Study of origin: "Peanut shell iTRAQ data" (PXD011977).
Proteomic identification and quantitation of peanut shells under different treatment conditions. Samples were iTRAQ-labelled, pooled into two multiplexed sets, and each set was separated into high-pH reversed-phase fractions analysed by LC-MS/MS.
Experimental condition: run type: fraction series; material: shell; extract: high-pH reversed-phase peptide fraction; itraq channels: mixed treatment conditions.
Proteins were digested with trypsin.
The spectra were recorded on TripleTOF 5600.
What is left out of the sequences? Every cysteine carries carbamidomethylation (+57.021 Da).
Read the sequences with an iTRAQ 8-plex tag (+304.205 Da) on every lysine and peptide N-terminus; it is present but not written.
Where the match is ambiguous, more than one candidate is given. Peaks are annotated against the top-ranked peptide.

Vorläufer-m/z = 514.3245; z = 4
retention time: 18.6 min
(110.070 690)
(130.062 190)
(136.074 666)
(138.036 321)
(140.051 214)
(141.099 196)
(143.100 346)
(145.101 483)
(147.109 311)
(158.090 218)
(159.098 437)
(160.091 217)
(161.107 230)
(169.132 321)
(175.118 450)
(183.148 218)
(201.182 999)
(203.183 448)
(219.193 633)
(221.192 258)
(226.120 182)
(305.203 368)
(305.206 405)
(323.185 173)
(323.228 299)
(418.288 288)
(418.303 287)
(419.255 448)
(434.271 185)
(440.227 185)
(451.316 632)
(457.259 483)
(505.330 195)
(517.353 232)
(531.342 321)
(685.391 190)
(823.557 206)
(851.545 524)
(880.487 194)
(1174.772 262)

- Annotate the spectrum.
  175.118 is y1 +R | 457.259 is y4 +PQG | 880.487 is y8 | 419.255 is b1 +N | 851.545 is b2 +K | 531.342 is b4^2 +PI | 1174.772 is b5 +I | 158.090 is y1-NH3 | 440.227 is y4-NH3 | 823.557 is a2

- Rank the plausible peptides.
  NKPIIPVLNPQGR (0.99)

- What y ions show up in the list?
  y1, y4 and y8.

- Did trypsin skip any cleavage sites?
  Missed cleavages: none.